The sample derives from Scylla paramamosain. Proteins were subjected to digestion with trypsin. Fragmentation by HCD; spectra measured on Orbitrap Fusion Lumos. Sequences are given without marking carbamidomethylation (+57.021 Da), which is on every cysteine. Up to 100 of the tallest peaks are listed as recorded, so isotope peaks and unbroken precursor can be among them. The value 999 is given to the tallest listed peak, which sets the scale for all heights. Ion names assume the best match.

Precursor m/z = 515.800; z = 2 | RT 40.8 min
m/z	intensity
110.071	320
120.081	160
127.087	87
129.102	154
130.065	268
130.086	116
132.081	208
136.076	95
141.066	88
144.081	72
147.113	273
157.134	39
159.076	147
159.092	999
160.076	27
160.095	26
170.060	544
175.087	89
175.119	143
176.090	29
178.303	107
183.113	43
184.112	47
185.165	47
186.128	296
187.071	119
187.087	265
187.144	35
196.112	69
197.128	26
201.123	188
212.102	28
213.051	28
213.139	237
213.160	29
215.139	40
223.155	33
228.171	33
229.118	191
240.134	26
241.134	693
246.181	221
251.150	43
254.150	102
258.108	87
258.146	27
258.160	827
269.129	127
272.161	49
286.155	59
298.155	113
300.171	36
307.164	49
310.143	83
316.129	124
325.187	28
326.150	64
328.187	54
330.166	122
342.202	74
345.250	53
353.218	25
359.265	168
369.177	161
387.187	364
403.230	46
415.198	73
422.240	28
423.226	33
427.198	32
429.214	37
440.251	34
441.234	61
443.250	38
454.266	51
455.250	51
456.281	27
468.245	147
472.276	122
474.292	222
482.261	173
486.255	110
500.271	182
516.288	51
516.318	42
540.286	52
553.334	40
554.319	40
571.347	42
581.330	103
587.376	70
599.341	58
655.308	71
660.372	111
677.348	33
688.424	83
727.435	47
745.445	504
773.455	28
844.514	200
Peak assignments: 129.102 is y1-H2O, 130.086 is y1-NH3, 147.113 is y1, 159.092 is W immonium, 160.095 is W immonium iso1, 228.171 is y2-H2O, 240.134 is VGT-H2O internal, 246.181 is y2, 254.150 is GTI-H2O internal, 258.146 is VGT internal, 258.160 is a2, 272.161 is GTI internal, 286.155 is b2, 328.187 is DLV internal, 330.166 is TID internal, 342.202 is IDL internal, 359.265 is y3, 387.187 is GTID internal, 443.250 is TIDL internal, 456.281 is y4-H2O, 474.292 is y4, 587.376 is y5, 688.424 is y6, 727.435 is y7-H2O, 745.445 is y7, 844.514 is y8
Putative peptide: WVGTIDLVK [almost certain]
Modifications: none; Matched intensity: 39%; Cleavages seen: 8 of 8; Source protein: Dihydropteridine reductase (O3P69_005204, A0AAW0UAF1); Location: 60-68; Organism: Scylla paramamosain; Observed mass: 1029.585 Da; Residues the ladder does not order: none